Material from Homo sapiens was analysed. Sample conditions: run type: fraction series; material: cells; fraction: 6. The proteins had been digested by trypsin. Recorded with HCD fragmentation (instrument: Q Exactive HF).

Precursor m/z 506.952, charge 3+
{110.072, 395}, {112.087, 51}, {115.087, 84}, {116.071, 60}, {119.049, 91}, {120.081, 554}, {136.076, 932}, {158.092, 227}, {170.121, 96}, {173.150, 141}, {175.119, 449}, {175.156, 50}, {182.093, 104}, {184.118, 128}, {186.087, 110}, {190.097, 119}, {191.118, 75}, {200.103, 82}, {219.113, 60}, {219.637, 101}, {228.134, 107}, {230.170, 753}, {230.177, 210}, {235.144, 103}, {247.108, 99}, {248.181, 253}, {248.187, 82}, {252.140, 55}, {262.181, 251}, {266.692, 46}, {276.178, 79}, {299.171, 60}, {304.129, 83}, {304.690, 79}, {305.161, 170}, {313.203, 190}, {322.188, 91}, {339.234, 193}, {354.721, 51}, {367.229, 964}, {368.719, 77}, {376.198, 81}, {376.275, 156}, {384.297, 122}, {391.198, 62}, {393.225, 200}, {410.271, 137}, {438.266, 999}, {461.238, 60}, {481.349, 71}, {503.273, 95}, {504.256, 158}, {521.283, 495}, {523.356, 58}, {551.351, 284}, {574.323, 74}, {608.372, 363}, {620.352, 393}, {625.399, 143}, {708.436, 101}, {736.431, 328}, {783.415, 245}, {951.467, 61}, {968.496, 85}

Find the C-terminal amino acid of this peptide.
R = arginine.

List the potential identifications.
1. [+229.1629]-HALGQYVQAFR | almost certain, 99%

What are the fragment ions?
b2: 438.266
b1: 367.229
Y immonium: 136.076
intact tag: 230.170
F immonium: 120.081
y4: 521.283
y1: 175.119
H immonium: 110.072
y5: 620.352
b4: 608.372
b5: 736.431
b3: 551.351
y6: 783.415
y1-NH3: 158.092
y3: 393.225
a1: 339.234
y2-NH3: 305.161
y4-NH3: 504.256
a2: 410.271
b1(2+): 184.118
internal GQ: 186.087
internal VQ: 228.134
a5: 708.436
b2(2+): 219.637
y4-H2O: 503.273
y2: 322.188
y8: 968.496
internal QA: 200.103
y3-NH3: 376.198
b4(2+): 304.690
b3(2+): 276.178
b5(2+): 368.719
internal AF-CO: 191.118
internal QYV: 391.198
y8-NH3: 951.467
internal AF: 219.113
internal LGQ: 299.171
a3: 523.356
R-NH3 immonium: 112.087

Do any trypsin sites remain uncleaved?
No site was missed.